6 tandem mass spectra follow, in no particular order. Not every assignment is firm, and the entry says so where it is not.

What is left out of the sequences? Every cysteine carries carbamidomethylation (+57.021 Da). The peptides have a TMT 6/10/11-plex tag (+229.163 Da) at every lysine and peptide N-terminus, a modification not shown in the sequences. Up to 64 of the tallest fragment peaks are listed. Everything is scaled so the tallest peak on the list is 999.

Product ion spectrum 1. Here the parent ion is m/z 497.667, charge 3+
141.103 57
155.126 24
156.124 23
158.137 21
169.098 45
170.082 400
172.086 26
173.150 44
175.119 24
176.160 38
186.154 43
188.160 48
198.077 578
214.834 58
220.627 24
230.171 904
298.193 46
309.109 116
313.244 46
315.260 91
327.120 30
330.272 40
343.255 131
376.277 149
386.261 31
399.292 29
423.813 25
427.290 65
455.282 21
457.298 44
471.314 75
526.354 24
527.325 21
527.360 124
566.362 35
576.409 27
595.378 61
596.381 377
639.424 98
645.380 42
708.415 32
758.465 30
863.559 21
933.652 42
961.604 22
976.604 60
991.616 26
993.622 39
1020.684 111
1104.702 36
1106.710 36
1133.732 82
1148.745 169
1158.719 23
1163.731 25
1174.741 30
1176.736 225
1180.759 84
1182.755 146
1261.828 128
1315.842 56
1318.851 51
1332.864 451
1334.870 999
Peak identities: 376.277 y(1)+; 423.813 y(3)++; 933.652 y(4)+; 1020.684 y(5)+; 1148.745 y(6)+; 343.255 b(1)+; 471.314 b(2)+; 645.380 b(4)+; 758.465 b(5)+; 566.362 y(6)-NH3++; 315.260 a(1)+; 230.171 cleaved tag
Sequence: LQSSLKK (90%)

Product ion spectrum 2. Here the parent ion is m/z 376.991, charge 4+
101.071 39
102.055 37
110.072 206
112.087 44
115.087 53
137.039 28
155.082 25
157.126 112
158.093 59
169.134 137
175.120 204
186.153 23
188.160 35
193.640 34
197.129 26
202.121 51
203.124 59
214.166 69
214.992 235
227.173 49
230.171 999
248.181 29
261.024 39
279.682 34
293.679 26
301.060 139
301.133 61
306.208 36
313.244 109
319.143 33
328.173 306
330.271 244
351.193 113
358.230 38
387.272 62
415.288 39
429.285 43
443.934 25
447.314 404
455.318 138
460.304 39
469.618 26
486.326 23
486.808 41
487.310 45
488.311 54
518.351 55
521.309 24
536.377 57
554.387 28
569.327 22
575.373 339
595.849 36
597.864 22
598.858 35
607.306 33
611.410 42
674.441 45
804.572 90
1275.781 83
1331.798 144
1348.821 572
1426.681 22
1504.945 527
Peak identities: 447.314 y(2)+; 804.572 y(3)+; 460.304 y(4)++; 193.640 b(1)++; 293.679 b(3)++; 351.193 b(4)++; 569.327 b(3)-NH3+; 521.309 b(5)-NH3++; 1504.945 precursor+; 102.055 immonium E; 112.087 immonium R-NH3; 230.171 cleaved tag
Sequence: RAEDKAK (90%)

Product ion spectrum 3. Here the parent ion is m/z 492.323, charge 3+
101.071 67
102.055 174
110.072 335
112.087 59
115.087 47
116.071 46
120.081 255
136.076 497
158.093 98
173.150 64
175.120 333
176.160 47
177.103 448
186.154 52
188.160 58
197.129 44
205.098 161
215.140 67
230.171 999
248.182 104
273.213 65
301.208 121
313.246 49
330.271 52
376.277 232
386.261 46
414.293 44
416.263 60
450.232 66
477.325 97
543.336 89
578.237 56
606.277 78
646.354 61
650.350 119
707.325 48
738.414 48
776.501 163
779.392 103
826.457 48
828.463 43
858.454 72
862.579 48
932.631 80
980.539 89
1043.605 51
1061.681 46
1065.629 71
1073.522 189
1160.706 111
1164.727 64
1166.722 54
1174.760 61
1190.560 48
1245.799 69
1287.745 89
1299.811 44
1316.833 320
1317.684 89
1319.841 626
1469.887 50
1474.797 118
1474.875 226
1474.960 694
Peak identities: 376.277 y(1)+; 932.631 y(4)+; 1061.681 y(5)+; 1174.760 y(6)+; 301.208 b(1)+; 414.293 b(2)+; 543.336 b(3)+; 273.213 a(1)+; 1474.960 precursor+; 101.071 immonium Q; 102.055 immonium E; 230.171 cleaved tag
Sequence: AIEAQKK (50%); ALEAQKK (35%)

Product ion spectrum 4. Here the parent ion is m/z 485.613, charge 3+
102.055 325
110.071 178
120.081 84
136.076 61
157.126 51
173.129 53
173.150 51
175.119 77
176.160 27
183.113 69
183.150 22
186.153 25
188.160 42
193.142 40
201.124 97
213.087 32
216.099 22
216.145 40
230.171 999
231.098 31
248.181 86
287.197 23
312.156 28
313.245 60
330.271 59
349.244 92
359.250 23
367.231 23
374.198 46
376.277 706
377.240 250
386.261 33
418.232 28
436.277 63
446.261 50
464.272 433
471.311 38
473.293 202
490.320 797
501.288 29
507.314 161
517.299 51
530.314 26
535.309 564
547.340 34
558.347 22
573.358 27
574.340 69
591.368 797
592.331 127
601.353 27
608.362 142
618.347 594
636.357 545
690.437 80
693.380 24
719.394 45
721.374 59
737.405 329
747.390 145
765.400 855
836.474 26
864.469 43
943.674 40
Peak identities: 376.277 y(1)+; 490.320 y(2)+; 591.368 y(3)+; 690.437 y(4)+; 377.240 b(1)+; 464.272 b(2)+; 535.309 b(3)+; 636.357 b(4)+; 765.400 b(5)+; 864.469 b(6)+; 359.250 y(1)-NH3+; 473.293 y(2)-NH3+; 573.358 y(3)-H2O+; 574.340 y(3)-NH3+; 446.261 b(2)-H2O+; 517.299 b(3)-H2O+; 618.347 b(4)-H2O+; 747.390 b(5)-H2O+; 349.244 a(1)+; 436.277 a(2)+; 507.314 a(3)+; 608.362 a(4)+; 737.405 a(5)+; 836.474 a(6)+; 173.129 internal-VT-CO; 183.113 internal-VT-H2O; 201.124 internal-VT; 213.087 internal-TE-H2O; 216.099 internal-TN; 231.098 internal-TE; 102.055 immonium E; 120.081 immonium F; 230.171 cleaved tag
Sequence: FSATEVTNK (99%)

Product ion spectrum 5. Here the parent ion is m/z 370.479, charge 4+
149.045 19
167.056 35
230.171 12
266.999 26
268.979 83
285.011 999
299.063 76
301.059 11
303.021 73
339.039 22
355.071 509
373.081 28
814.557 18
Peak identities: 814.557 b(3)+; 230.171 cleaved tag
Sequence: KLNPAANHR (60%); something else (40%)

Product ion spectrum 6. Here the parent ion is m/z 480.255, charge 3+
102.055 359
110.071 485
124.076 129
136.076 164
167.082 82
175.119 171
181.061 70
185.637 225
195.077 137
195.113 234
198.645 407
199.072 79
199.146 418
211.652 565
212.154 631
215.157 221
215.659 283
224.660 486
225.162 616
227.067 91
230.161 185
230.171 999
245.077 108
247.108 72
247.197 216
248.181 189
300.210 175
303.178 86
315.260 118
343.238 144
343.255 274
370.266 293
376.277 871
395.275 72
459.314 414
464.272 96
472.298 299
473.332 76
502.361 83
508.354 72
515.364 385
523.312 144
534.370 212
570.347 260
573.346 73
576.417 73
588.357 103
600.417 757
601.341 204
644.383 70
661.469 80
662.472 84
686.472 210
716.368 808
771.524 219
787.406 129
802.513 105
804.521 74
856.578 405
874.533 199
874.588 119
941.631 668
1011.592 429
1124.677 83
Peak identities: 376.277 y(1)+; 523.312 y(2)+; 343.255 b(1)+; 472.298 b(2)+; 601.341 b(3)+; 716.368 b(4)+; 787.406 b(5)+; 459.314 y(2)-CH4SO+; 588.357 y(3)-CH4SO+; 315.260 a(1)+; 573.346 a(3)+; 102.055 immonium E; 230.171 cleaved tag
Sequence: LEEDAEM[Oxidation]K (99%)

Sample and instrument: Biological source: Homo sapiens. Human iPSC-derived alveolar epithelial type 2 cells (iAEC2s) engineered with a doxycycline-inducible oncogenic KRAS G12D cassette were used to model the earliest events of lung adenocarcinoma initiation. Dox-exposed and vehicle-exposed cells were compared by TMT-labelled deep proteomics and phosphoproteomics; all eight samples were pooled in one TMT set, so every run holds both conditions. Proteolysis was carried out with trypsin. MS instrument: Q Exactive HF-X. The software merged each recognised isotope cluster into one peak at charge 1.